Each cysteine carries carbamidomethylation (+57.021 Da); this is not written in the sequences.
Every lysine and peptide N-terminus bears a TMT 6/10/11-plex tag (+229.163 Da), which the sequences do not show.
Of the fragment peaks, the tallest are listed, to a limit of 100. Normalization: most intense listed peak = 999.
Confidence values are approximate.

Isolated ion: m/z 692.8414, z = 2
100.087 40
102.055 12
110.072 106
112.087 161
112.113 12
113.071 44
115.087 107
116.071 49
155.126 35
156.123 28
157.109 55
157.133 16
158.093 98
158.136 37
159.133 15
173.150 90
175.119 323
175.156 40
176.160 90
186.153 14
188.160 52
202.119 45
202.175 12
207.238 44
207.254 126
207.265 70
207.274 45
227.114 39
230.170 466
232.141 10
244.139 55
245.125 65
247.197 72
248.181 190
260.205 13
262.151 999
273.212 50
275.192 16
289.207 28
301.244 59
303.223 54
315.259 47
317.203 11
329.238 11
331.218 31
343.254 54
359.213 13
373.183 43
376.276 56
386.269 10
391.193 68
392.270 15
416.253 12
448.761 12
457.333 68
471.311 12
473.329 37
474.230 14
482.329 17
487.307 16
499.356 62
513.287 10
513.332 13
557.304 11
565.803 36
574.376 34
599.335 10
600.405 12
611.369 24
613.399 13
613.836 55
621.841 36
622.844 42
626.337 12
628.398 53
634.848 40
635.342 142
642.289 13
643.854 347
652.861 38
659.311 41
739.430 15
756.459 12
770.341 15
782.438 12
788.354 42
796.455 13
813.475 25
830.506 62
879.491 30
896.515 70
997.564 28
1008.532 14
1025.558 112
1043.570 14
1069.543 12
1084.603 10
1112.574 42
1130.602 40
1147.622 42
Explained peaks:
- 262.151: y2
- 230.170: tag ion
- 643.854: parent-H3PO4²⁺
- 175.119: y1
- 112.087: R-NH3 immonium
- 1025.558: b7-H3PO4
- 158.093: y1-NH3
- 896.515: b6-H3PO4
- 391.193: y3
- 245.125: y2-NH3
- 499.356: b2
- 157.109: y1-H2O
- 244.139: y2-H2O
- 343.254: b1
- 628.398: b3
- 315.259: a1
- 373.183: y3-H2O
- 788.354: y7-H3PO4
- 659.311: y6-H3PO4
- 813.475: b5
- 611.369: b3-NH3
- 482.329: b2-NH3
- 739.430: b4-NH3
- 474.230: y4-H3PO4
- 796.455: b5-NH3
- 102.055: E immonium
- 756.459: b4
- 600.405: a3
- 448.761: b6-H3PO4²⁺
- 513.287: b7-H3PO4²⁺
Suggested sequence: LREQGT(+79.97)ESR - almost certain
Molecular formula: C50[13C]4H95N17[15N]O22P; Monoisotopic mass: 1383.6710 Da; Source protein: Lamina-associated polypeptide 2, isoform alpha (TMPO, P42166); Species: Homo sapiens; Precursor neutral mass: 1383.668 Da; Residues the ladder does not order: none

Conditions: Species sampled: Homo sapiens. Sample details: strain: MCF-7; material: cells; mixed conditions: estrogen; estrogen plus rapamycin. The measurements were made on Q Exactive.